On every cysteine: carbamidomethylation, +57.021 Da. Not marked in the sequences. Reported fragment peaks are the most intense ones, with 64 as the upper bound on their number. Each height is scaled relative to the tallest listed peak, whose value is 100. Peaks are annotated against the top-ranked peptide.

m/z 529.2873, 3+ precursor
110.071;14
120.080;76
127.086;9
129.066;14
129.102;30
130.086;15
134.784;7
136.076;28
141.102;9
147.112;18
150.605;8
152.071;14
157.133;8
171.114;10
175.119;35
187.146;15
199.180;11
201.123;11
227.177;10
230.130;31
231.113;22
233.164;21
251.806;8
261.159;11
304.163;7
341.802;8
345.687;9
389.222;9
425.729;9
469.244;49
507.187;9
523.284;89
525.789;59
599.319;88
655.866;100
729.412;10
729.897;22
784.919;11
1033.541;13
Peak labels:
- y1+, 175.12
- y2+, 304.16
- y6++, 425.73
- y7++, 469.24
- y8++, 525.79
- y9++, 599.32
- y10++, 655.87
- y11++, 729.41
- b3+, 389.22
- y8-NH3+, 1033.54
- precursor-H2O+++, 523.28
- int(LS), 201.12
- int(FL-CO), 233.16
- int(FL), 261.16
- immonium F, 120.08
- immonium Y, 136.08
Proposed sequence: QFLFLSINRYER
Match probability: 0.99
Modifications: none
Monoisotopic mass: 1584.8413 Da
Precursor error: -0.7 ppm
Share of listed intensity explained: 66%
Cleavages seen: 8 of 11
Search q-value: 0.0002
Protein: Alpha-1,3/1,6-mannosyltransferase ALG2 (Alg2, Q9DBE8)
Location: 225-236
Taxon: Mus musculus
Observed mass: 1584.840 Da
Residues whose order the peaks leave open: I7-Y10

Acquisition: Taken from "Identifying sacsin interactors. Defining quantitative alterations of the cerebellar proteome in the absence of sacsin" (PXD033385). Species in the dataset: Homo sapiens and Mus musculus. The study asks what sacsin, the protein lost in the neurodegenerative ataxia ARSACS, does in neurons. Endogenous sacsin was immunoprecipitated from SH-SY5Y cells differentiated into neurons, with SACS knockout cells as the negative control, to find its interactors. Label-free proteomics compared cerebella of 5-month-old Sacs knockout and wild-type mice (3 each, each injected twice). Experimental condition: strain: C57BL/6; material: cerebellum; genotype: Sacs knockout; extract: whole tissue lysate (8 M urea); method: Orbitrap Exploris 480. The proteins had been digested by trypsin. The fragments were produced by HCD.